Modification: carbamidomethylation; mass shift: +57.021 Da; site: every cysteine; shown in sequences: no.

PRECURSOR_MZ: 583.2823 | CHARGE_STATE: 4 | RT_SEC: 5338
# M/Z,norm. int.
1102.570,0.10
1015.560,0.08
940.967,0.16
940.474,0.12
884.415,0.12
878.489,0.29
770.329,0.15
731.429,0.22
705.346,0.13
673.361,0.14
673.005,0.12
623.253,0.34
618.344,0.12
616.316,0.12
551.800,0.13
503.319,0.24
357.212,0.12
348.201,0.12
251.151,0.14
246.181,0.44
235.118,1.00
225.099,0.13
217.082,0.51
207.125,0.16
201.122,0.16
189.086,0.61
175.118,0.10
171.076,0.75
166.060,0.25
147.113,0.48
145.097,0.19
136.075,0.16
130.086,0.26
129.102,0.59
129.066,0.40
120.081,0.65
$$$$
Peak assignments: {"147.113": "y1+ +K", "246.181": "y2+ +V", "503.319": "y4+ +KE", "618.344": "y5+ +D", "731.429": "y6+ +L", "878.489": "y7+ +F", "1015.560": "y8+ +H", "1102.570": "y9+ +S", "551.800": "y9++", "616.316": "y10++ +E", "940.474": "y15++", "673.005": "y16+++ +H", "705.346": "y17+++ +P", "217.082": "b2+ +TD", "129.102": "y1-H2O+", "130.086": "y1-NH3+", "357.212": "y3-H2O+", "189.086": "a2+", "207.125": "internal PH-CO", "225.099": "internal SH", "235.118": "internal PH", "251.151": "internal HL", "348.201": "internal PHL", "770.329": "internal PHLCDF", "120.081": "imm F"}
Leading candidate: TDPHLCDFLESHFLDKEVK
Certainty: 99%
Monoisotopic mass: 2329.1049 Da; Explained intensity: 72%; Measured neutral mass: 2329.100 Da; Residues whose order the peaks leave open: T1-D2, L5-L9, K16-E17

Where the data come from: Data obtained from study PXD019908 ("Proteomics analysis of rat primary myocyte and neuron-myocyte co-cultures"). The sample analysed here came from Rattus norvegicus. Peptides were produced with trypsin as the protease. Instrument for these spectra: Q Exactive.